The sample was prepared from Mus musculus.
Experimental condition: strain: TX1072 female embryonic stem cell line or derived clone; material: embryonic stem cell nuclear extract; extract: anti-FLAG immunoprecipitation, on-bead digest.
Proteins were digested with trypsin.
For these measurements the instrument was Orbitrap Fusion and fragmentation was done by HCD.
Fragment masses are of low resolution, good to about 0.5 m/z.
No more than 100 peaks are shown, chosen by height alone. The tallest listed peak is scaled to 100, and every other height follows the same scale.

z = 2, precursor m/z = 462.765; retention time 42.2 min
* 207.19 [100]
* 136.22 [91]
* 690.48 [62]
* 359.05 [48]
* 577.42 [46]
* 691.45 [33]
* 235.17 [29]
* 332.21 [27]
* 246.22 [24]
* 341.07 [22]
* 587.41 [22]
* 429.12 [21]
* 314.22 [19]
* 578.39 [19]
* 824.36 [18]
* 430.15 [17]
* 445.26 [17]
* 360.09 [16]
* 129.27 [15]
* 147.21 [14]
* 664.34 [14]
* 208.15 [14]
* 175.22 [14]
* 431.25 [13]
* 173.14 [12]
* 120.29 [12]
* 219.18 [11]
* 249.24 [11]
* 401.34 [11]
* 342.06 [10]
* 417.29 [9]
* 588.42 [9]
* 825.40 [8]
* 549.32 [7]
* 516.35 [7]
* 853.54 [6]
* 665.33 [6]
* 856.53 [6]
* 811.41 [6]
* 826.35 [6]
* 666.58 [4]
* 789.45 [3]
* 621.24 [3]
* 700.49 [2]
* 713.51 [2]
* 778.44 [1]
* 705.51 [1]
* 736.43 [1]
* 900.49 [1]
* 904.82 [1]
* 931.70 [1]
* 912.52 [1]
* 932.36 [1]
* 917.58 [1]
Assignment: AYISMIVK
Reliability: 99%
Formula: C43H73N9O11S; Calculated monoisotopic mass: 923.5150 Da; Bonds covered: 5 of 7; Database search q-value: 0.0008
Interpreted peaks: y1 = 147.21, y2 = 246.22, y5 = 577.42, y6 = 690.48, y7 = 853.54, b2 = 235.17, b7 = 778.44, b4-H2O = 417.29, b5-NH3 = 549.32, a2 = 207.19, imm(Y) = 136.22, y5 M+1 = 578.39, y6 M+1 = 691.45